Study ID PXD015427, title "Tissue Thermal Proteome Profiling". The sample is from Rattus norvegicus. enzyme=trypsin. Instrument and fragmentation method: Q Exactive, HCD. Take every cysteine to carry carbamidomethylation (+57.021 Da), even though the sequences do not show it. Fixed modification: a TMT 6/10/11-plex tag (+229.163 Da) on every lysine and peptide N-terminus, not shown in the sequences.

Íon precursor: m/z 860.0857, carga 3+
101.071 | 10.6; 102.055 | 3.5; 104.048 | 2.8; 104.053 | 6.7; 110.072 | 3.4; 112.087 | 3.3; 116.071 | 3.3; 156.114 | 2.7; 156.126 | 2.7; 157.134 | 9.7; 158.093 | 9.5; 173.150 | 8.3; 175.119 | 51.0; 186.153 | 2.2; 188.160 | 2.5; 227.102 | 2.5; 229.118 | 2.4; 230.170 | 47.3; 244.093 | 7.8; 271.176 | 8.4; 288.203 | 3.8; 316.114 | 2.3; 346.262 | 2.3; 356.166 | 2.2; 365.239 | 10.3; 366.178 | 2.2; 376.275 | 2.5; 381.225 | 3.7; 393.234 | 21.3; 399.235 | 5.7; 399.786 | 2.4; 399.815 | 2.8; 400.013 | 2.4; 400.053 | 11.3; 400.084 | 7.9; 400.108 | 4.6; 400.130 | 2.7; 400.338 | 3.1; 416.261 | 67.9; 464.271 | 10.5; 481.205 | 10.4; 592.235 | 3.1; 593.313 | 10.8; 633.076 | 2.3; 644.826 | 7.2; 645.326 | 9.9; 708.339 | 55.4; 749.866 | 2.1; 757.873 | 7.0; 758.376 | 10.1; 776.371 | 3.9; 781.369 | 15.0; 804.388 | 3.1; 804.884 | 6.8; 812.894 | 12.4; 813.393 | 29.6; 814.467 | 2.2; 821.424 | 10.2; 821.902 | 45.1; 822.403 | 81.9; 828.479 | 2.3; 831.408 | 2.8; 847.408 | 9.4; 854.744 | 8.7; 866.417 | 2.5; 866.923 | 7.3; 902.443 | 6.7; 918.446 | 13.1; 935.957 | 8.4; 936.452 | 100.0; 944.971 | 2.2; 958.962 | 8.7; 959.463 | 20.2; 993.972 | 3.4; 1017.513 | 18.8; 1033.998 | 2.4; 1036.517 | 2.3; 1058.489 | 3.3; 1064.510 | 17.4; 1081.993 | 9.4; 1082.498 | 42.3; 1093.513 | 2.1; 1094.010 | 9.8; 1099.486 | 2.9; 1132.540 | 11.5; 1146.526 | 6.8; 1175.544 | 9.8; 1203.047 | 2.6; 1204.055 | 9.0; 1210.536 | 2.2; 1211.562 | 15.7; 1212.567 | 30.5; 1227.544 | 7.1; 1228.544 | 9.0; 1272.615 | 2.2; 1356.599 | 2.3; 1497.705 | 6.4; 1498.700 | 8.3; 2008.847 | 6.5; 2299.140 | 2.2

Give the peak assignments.
175.12 y1 +R
288.20 y2 +I
416.26 y3 +Q
776.37 y6 +NMD
847.41 y7 +A
918.45 y8 +A
1017.51 y9 +V
1132.54 y10 +D
644.83 y11^2 +R
757.87 y13^2 +PE
821.90 y14^2 +Q
935.96 y16^2 +LD
1093.51 y19^2 +AED
393.23 b1 +Y
464.27 b2 +A
593.31 b3 +E
708.34 b4 +D
821.42 b5 +L
936.45 b6 +D
1064.51 b7 +Q
781.37 b11^2
866.42 b13^2 +VA
958.96 b15^2 +AN
1081.99 b17^2 +MD
158.09 y1-17
271.18 y2-17
399.24 y3-17
1497.71 y13-17
812.89 y14-18^2
813.39 y14-17^2
365.24 a1
1036.52 a7
227.10 int. PE
229.12 int. DL
244.09 int. DQ
316.11 int. AED
101.07 immonium Q
102.06 immonium E
104.05 immonium M
112.09 immonium R-17
230.17 cleaved tag
645.33 y11^2 M+1
758.38 y13^2 M+1
822.40 y14^2 M+1
1498.70 y13-17 M+1

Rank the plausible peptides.
YAEDLDQPERDVAANMDQIR [almost certain]

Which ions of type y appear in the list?
y1, y2, y3, y6, y7, y8, y9, y10, y11, y13, y14, y16 and y19.

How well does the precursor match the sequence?
theoretical_mz=860.0850; error=+0.8 ppm.

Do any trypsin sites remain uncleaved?
Missed cleavages: 1; C-terminal to R10.

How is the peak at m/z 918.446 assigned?
Peak at m/z 918.446, assigned y8: the last 8 residues (AANMDQIR), charge 1+.